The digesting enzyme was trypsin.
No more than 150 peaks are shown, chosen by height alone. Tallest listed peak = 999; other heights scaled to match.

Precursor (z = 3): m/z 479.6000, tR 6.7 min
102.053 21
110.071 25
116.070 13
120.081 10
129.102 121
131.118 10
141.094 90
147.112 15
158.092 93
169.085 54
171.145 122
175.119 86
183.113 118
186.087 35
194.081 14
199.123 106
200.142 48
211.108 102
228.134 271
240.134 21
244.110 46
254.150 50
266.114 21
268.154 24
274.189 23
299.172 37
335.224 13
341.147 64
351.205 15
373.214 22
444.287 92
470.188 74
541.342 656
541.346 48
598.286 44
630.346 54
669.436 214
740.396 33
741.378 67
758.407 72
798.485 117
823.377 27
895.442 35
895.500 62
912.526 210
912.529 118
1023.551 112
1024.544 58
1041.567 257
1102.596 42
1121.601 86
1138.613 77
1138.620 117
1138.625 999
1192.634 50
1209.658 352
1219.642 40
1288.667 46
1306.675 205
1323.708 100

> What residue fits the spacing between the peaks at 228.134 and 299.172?
That is a gap of 71.038, so it matches alanine (A) (residue mass 71.037).

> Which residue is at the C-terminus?
Residue: arginine (R).

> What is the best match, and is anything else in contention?
LNAPENEKPAVVR
Est. probability: 0.99
Other contenders: none

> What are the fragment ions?
m/z 1209.658: y11
m/z 228.134: b2
m/z 1041.567: y9
m/z 669.436: y6
m/z 912.526: y8
m/z 1306.675: y12-NH3
m/z 798.485: y7
m/z 1138.620: y10
m/z 1023.551: y9-H2O
m/z 211.108: b2-NH3
m/z 1323.708: y12
m/z 158.092: y1-NH3
m/z 1121.601: y10-NH3
m/z 175.119: y1
m/z 470.188: PENE internal
m/z 341.147: PEN internal
m/z 895.500: y8-NH3
m/z 1192.634: y11-NH3
m/z 200.142: a2
m/z 541.346: y5
m/z 598.286: PENEK internal
m/z 299.172: b3
m/z 186.087: NA internal
m/z 274.189: y2
m/z 335.224: y6++

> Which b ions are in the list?
b2 and b3.

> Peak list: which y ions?
y1, y2, y5, y6, y7, y8, y9, y10, y11 and y12.

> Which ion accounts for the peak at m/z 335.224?
The peak at m/z 335.224 is assigned to y6++, which represents the last 6 residues (KPAVVR), charge 2+.